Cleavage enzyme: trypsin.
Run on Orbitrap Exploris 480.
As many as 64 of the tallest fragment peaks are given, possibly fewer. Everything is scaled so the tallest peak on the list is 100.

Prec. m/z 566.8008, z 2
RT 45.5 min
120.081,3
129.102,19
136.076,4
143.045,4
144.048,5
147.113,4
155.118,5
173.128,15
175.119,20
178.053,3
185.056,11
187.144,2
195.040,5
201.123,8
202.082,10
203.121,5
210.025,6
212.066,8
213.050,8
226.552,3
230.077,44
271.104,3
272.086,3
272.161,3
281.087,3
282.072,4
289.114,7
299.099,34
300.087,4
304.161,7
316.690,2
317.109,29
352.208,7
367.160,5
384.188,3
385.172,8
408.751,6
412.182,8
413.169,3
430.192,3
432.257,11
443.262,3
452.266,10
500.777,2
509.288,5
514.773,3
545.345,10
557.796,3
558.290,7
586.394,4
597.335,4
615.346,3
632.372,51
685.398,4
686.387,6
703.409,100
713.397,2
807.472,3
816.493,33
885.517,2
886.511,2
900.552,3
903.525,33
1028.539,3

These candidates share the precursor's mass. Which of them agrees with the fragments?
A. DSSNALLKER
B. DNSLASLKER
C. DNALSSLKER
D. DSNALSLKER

Option B: DNSLASLKER.

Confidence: almost certain
Marked peaks:
* 175.119 = y1
* 304.161 = y2
* 432.257 = y3
* 545.345 = y4
* 632.372 = y5
* 316.690 = y5^2
* 703.409 = y6
* 352.208 = y6^2
* 816.493 = y7
* 408.751 = y7^2
* 903.525 = y8
* 452.266 = y8^2
* 509.288 = y9^2
* 230.077 = b2
* 317.109 = b3
* 430.192 = b4
* 615.346 = y5-NH3
* 685.398 = y6-H2O
* 686.387 = y6-NH3
* 885.517 = y8-H2O
* 443.262 = y8-H2O^2
* 500.777 = y9-NH3^2
* 212.066 = b2-H2O
* 213.050 = b2-NH3
* 299.099 = b3-H2O
* 412.182 = b4-H2O
* 413.169 = b4-NH3
* 202.082 = a2
* 289.114 = a3
* 557.796 = p-H2O^2
* 558.290 = p-NH3^2
* 173.128 = int. SL-CO
* 201.123 = int. SL
* 272.161 = int. SLA